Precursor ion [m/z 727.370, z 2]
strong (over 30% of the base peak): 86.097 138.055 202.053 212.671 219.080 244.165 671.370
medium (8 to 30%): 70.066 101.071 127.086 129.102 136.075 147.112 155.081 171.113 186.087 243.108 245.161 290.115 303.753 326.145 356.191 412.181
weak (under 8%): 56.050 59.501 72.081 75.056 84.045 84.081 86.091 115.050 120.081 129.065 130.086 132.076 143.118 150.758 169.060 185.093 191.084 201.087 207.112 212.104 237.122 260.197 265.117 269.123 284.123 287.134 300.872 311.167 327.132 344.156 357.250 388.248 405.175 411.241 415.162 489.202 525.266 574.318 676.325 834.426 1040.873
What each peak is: {"147.112": "y1", "260.197": "y2", "388.248": "y3", "574.318": "y5", "671.370": "y6", "834.426": "y7", "171.113": "b2", "356.191": "b4", "129.102": "y1-H2O", "130.086": "y1-NH3", "143.118": "a2", "243.108": "GGQ internal", "269.123": "GQT-H2O internal", "284.123": "PGE internal", "287.134": "GQT internal", "344.156": "GGQT internal", "412.181": "PGEQ internal", "525.266": "PGEQL internal", "70.066": "P immonium", "84.045": "E-H2O immonium", "84.081": "K-NH3 immonium", "86.097": "L/I immonium", "101.071": "Q immonium", "136.075": "Y immonium"}
Putative peptide: IGGQTYYPGEQLK, probability 99%
Mods: none; Molecular formula: C66H100N16O21; Explained intensity: 41%; Bonds covered: 8 of 12; Observed mass: 1452.725 Da

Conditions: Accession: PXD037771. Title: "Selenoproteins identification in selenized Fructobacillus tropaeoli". Sample origin: Fructobacillus tropaeoli. The study examines how the lactic acid bacterium Fructobacillus tropaeoli CRL 2034 makes selenoproteins. Cells were grown with 0 or 5 ppm selenium, and their cell-free extracts were separated by size-exclusion chromatography with selenium detection by ICP-MS. The main selenium peak was then digested and analysed by shotgun proteomics. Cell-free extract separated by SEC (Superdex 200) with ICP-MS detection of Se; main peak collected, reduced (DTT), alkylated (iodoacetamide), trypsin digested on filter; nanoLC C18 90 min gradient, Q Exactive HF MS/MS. Sample conditions: strain: CRL 2034; material: cell-free extract; medium: MRSf; time: 24 h growth; extract: size-exclusion chromatography selenium peak fraction, trypsin digest. Cleavage enzyme: trypsin. Data were collected with HCD fragmentation on Q Exactive HF.